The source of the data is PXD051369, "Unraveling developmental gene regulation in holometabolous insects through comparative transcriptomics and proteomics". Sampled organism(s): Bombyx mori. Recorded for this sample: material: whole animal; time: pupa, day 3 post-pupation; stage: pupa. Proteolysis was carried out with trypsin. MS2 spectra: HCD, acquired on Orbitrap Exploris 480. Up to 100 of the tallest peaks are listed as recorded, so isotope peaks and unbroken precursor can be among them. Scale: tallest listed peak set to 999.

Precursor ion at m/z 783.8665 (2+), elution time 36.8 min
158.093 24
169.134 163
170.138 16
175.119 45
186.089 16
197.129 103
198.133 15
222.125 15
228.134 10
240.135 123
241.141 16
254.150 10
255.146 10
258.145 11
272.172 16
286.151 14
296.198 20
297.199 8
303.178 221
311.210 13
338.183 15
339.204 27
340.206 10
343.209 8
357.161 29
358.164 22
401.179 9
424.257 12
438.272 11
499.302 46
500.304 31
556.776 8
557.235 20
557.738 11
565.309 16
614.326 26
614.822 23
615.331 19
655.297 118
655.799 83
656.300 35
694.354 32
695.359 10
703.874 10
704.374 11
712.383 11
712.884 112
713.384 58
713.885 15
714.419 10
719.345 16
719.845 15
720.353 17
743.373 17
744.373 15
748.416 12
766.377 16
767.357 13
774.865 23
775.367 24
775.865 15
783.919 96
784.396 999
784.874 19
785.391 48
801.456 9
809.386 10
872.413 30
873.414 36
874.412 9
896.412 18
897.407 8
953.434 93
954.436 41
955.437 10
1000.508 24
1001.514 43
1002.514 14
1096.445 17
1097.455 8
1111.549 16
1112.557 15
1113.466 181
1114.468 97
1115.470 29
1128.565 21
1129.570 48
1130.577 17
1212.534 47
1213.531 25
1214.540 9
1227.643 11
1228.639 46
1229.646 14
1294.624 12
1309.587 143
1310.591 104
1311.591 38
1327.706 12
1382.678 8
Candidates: {"EKPVC[+57.0215]GSDENIYR": "high"}
Modified residues: carbamidomethylation on C5
Molecular formula: C65H103N19O24S
Calculated mass: 1565.7144 Da
Error: +2.6 ppm
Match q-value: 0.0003
Taxon: Bombyx mori
Observed mass: 1565.718 Da
Residues the ladder does not order: N10-I11
Interpreted peaks:
y1-NH3	158.093
y1	175.119
b2-H2O	240.135
b2-H2O M+1	241.141
b2	258.145
y2	338.183
internal-PVC[+57.0215]	357.161
y9++	557.235
y9++ M+1	557.738
y4	565.309
y11++	655.297
y11++ M+1	655.799
y11++ M+2	656.300
y5	694.354
y5 M+1	695.359
y12++	719.345
y12++ M+1	719.845
y12++ M+2	720.353
precursor-H2O++	774.865
precursor-H2O++ M+1	775.367
precursor-H2O++ M+2	775.865
y6	809.386
y7	896.412
y8	953.434
y8 M+1	954.436
y8 M+2	955.437
y9-NH3	1096.445
y9-NH3 M+1	1097.455
y9	1113.466
y9 M+1	1114.468
y9 M+2	1115.470
y10	1212.534
y10 M+1	1213.531
y10 M+2	1214.540
y11	1309.587
y11 M+1	1310.591
y11 M+2	1311.591